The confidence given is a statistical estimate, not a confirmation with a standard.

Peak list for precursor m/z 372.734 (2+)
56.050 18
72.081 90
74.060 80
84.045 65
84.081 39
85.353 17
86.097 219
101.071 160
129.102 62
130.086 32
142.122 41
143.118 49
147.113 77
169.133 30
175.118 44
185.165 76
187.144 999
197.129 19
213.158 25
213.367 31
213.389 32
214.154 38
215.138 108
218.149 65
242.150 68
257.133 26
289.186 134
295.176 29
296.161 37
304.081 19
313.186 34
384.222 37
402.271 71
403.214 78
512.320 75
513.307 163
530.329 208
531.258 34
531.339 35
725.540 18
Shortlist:
#1 TIQIAAK, 99%
Modifications: none
Molecular formula: C33H61N9O10
Matched intensity: 77%
Cleavages seen: 5 of 6
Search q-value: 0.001
Measured neutral mass: 743.453 Da
Order taken from the database: T1-I2
Peak annotations: 74.060 is a1, 84.045 is immonium Q-17, 84.081 is immonium K-17, 86.097 is immonium L/I, 101.071 is immonium Q, 129.102 is y1-18, 130.086 is y1-17, 147.113 is y1, 187.144 is a2, 197.129 is b2-18, 214.154 is int. IQ-28, 215.138 is b2, 218.149 is y2, 242.150 is int. IQ, 289.186 is y3, 313.186 is int. QIA, 384.222 is int. QIAA, 402.271 is y4, 513.307 is y5-17, 530.329 is y5

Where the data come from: Organism(s): Maribacter sp. MAR_2009_72. The sample: strain: MAR_2009_72 (DSM 29384); material: cells; medium: HaHa_100V with 0.3 g/L casamino acids; treatment: galactose; dose: 2 g/L; time: harvest at OD600 0.25. Protease for the digest: trypsin. Note that the data were acquired on Q Exactive HF with HCD fragmentation.